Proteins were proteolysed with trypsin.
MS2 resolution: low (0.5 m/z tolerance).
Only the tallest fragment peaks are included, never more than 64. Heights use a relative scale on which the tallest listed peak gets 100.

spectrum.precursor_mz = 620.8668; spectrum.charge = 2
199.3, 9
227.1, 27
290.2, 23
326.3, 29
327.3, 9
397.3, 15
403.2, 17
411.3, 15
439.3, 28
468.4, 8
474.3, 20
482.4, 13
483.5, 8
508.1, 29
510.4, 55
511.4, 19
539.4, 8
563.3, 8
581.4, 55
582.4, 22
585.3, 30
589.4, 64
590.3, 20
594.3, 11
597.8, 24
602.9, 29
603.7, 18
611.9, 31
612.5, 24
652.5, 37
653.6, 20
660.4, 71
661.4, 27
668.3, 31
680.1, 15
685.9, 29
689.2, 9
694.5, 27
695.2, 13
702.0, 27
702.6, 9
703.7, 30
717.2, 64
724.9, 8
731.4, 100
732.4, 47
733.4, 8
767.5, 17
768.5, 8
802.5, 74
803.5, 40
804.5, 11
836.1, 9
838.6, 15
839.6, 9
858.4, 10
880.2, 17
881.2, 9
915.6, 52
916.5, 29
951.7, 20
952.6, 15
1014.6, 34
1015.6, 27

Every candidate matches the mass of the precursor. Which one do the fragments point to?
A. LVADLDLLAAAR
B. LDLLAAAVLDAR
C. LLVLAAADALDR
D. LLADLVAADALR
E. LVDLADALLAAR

Choose C, LLVLAAADALDR. b and y ions matched in the spectrum: 0 for A, 5 for B, 19 for C, 5 for D and 0 for E.

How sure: 0.99
Annotated peaks: y2 at 290.2; y3 at 403.2; y4 at 474.3; y5 at 589.4; y6 at 660.4; y7 at 731.4; y8 at 802.5; y9 at 915.6; y10 at 1014.6; y10(2+) at 508.1; b2 at 227.1; b3 at 326.3; b4 at 439.3; b5 at 510.4; b6 at 581.4; b7 at 652.5; b8 at 767.5; b9 at 838.6; b10 at 951.7; a2 at 199.3; a4 at 411.3; a5 at 482.4; prec-H2O(2+) at 611.9; b5 13C at 511.4; b6 13C at 582.4; y5 13C at 590.3; b7 13C at 653.6; y6 13C at 661.4; y7 13C at 732.4; b8 13C at 768.5; y8 13C at 803.5; b9 13C at 839.6; y9 13C at 916.5; b10 13C at 952.6; y10 13C at 1015.6